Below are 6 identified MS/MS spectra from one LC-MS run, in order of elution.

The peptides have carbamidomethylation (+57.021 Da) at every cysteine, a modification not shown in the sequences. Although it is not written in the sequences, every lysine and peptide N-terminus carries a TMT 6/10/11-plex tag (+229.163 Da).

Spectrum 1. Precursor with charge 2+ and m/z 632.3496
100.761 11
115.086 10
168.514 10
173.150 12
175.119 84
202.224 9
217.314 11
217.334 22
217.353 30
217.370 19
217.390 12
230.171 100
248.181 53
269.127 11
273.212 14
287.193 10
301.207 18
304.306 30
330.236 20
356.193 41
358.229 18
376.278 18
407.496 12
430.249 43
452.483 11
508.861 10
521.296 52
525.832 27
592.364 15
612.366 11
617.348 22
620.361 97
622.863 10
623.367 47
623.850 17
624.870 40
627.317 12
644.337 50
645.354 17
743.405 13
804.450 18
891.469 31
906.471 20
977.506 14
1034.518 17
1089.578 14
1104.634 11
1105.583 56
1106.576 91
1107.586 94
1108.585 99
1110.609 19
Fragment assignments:
175.119 y1
230.171 whole tag
287.193 b1
330.236 a2
356.193 y3-NH3
358.229 b2
521.296 b3
592.364 a4
620.361 b4
627.317 y6-NH3
644.337 y6
743.405 y7
804.450 b6
891.469 b7
906.471 y8
977.506 y9
1089.578 b9
What it could be:
1. GAYVPSSPTR | confident
Calculated monoisotopic mass: 1262.6822 Da
Precursor neutral mass: 1262.685 Da

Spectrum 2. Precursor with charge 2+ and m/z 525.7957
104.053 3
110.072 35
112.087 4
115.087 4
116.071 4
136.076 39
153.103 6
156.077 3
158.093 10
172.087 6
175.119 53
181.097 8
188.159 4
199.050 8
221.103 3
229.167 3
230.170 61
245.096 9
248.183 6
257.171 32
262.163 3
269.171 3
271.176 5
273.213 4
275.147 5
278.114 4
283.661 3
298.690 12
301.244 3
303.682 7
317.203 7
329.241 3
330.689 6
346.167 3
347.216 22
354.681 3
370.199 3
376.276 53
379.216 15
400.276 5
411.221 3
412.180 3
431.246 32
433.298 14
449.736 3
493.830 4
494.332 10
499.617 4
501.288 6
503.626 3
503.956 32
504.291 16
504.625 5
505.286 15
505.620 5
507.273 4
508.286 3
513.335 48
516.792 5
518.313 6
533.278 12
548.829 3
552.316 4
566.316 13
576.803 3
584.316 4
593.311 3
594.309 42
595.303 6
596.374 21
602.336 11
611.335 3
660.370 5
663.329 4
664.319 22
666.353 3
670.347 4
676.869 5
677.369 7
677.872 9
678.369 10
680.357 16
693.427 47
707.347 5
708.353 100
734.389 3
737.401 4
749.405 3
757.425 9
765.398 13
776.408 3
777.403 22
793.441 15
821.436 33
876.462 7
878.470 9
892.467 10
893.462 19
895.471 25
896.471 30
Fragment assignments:
104.053 imm M
112.087 imm R-NH3
158.093 y1-NH3
175.119 y1
230.170 whole tag
317.203 b1
501.288 y4-NH3
505.286 a3
516.792 precursor-H2O 2+
518.313 y4
533.278 b3
664.319 b4
734.389 y6
749.405 a5
777.403 b5
What it could be:
1. SSEMLVR | probable
Calculated monoisotopic mass: 1049.5742 Da
Precursor neutral mass: 1049.577 Da
Looks chimeric with: SNYNLPM(ox)HK, charge 3, m/z 526.62; its peaks: y1 376.276, b2 431.246, y2 513.335, b3 594.309, y3 660.370, b4 708.353, y4 757.425, b5 821.436

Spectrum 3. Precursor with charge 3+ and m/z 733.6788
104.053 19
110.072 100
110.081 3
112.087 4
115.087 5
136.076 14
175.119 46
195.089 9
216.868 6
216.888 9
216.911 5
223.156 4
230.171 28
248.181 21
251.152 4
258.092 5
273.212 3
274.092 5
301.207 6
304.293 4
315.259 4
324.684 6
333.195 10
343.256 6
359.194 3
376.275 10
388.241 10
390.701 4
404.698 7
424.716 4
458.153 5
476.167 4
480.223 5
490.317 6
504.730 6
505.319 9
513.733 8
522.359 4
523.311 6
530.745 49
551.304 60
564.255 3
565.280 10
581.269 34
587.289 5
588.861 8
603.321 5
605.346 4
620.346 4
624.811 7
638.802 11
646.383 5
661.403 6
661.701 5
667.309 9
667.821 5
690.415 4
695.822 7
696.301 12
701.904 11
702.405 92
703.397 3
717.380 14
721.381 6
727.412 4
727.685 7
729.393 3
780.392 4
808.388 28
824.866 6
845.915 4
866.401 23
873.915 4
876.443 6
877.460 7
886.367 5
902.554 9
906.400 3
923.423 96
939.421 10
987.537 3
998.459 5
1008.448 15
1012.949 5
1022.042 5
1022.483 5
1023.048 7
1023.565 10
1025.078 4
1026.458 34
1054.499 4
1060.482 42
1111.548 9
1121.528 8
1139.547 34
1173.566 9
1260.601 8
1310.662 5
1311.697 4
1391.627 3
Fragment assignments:
104.053 imm M
110.072 imm H
112.087 imm R-NH3
136.076 imm Y
175.119 y1
195.089 HG internal
223.156 LH-CO internal
230.171 whole tag
251.152 LH internal
258.092 PC internal
273.212 a1
301.207 b1
388.241 b2
476.167 PCMS internal
523.311 a3
530.745 y9 2+
551.304 b3
581.269 y4
587.289 y10 2+
638.802 b9 2+
667.309 b10 2+
695.822 b11 2+
696.301 y5
780.392 a5
808.388 b5
824.866 y14 2+
866.401 y7
873.915 b14 2+
906.400 y15 2+
923.423 y8
939.421 b6
998.459 a7
1008.448 b7-H2O
1012.949 b16 2+
1026.458 b7
1060.482 y9
1111.548 a8
1121.528 b8-H2O
1139.547 b8
1173.566 y10
1260.601 y11
1391.627 y12
What it could be:
1. ASYPCMSLHGGIDQYDR | confident
Calculated monoisotopic mass: 2198.0088 Da
Precursor neutral mass: 2198.015 Da

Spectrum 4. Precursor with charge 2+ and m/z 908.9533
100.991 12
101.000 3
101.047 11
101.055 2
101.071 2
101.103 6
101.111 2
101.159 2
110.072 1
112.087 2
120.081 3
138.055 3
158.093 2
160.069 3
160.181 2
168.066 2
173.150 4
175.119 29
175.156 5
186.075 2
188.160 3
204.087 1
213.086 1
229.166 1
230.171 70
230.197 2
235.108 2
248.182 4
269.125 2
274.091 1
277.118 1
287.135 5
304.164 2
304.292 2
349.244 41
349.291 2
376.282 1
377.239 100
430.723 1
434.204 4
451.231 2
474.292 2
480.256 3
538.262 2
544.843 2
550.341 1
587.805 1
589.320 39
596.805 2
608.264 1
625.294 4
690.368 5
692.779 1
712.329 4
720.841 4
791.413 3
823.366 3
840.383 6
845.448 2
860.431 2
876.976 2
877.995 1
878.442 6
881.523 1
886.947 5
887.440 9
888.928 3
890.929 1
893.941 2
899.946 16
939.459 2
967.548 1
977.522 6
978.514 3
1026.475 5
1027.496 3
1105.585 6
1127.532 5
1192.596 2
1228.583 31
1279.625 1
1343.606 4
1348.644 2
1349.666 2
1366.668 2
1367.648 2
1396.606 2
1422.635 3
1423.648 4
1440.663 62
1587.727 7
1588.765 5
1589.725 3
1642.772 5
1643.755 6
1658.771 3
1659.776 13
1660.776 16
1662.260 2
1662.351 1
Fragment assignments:
101.071 imm Q
112.087 imm R-NH3
120.081 imm F
158.093 y1-NH3
175.119 y1
213.086 PD internal
230.171 whole tag
235.108 SF internal
277.118 FE internal
287.135 y2-NH3
304.164 y2
349.244 a1
377.239 b1
434.204 y3-NH3
451.231 y3
474.292 b2
538.262 y4
589.320 b3
608.264 y5-NH3
625.294 y5
690.368 b4
712.329 y6
720.841 y13 2+
791.413 b5
823.366 y7-NH3
840.383 y7
860.431 b6-H2O
878.442 b6
899.946 precursor-H2O 2+
939.459 y8
977.522 b7
1026.475 y9
1105.585 b8
1127.532 y10
1192.596 b9
1228.583 y11
1279.625 b10
1343.606 y12
1348.644 b11-H2O
1366.668 b11
1422.635 y13-H2O
1423.648 y13-NH3
1440.663 y13
1642.772 b13
What it could be:
1. FPDTTSVQSSSFER | confident
Calculated monoisotopic mass: 1815.8842 Da
Precursor neutral mass: 1815.892 Da

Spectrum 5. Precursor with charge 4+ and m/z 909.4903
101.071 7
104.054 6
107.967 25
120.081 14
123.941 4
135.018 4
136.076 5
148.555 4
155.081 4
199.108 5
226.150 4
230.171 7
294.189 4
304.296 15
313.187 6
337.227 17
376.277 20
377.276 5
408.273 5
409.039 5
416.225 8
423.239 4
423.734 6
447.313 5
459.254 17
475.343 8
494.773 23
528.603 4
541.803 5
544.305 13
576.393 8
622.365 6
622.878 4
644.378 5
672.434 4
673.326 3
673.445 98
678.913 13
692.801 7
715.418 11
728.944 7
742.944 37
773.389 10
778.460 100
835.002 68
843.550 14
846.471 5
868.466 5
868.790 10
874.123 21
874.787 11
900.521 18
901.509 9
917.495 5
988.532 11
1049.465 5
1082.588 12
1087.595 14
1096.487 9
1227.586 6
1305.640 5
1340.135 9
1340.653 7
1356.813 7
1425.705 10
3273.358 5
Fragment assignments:
101.071 imm Q
104.054 imm M
120.081 imm F
230.171 whole tag
337.227 y4 2+
376.277 y1
475.343 y2
576.393 y3
644.378 b4
673.445 y4
715.418 b5
843.550 y6
846.471 b6
917.495 b7
988.532 b8
1087.595 b9
1340.135 b24 2+
What it could be:
1. TAIEAMAAVFGGTQSLHTNSFDEALGLPTVK | probable
Calculated monoisotopic mass: 3633.9118 Da
Precursor neutral mass: 3633.932 Da

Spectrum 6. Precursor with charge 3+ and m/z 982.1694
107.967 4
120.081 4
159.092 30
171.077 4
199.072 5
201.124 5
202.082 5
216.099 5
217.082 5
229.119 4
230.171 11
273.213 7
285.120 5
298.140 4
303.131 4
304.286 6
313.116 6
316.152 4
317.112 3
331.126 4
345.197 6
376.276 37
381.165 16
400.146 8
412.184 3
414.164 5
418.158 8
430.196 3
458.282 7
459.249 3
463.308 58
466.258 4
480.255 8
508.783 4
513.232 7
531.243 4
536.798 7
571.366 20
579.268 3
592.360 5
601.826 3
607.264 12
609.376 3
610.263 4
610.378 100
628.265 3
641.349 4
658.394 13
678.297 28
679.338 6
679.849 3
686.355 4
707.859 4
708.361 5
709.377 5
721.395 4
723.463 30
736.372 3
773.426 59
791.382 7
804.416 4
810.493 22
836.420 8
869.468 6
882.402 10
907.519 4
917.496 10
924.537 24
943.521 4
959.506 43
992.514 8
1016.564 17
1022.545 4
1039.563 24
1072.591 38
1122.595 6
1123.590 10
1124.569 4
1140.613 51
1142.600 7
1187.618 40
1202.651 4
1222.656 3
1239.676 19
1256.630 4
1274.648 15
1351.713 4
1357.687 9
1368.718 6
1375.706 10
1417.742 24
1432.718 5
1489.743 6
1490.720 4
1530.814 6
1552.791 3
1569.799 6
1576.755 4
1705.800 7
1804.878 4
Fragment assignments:
120.081 imm F
159.092 imm W
199.072 SE-H2O internal
201.124 LS internal
202.082 NS internal
216.099 TGG internal
217.082 SE internal
229.119 LD internal
230.171 whole tag
298.140 LSD-H2O internal
303.131 STGG internal
313.116 TDN-H2O internal
316.152 LSD internal
317.112 DNS internal
331.126 TDN internal
345.197 b1
376.276 y1
418.158 TDNS internal
430.196 VTDN internal
458.282 b2
463.308 y2
571.366 b3
610.378 y3
658.394 b4
723.463 y4
773.426 b5
810.493 y5
907.519 y6-NH3
924.537 y6
959.506 b6
1022.545 y7-NH3
1039.563 y7
1072.591 b7
1122.595 y8-H2O
1123.590 y8-NH3
1140.613 y8
1187.618 b8
1222.656 y9-NH3
1239.676 y9
1256.630 b9-H2O
1274.648 b9
1357.687 b10-H2O
1368.718 y10
1375.706 b10
1432.718 b11
1489.743 b12
1569.799 y13
1705.800 b14
1804.878 b15
What it could be:
1. DLLSDWLDSTGGSEVTDNSIFSK | confident
Calculated monoisotopic mass: 2943.4755 Da
Precursor neutral mass: 2943.486 Da

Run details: The sample derives from Rattus norvegicus. Recorded for this sample: material: adenohypophysis; multiplexed conditions: negative control and GnRH (gonadorelin) treated. For digestion, trypsin was used. Acquisition: HCD on Q Exactive HF.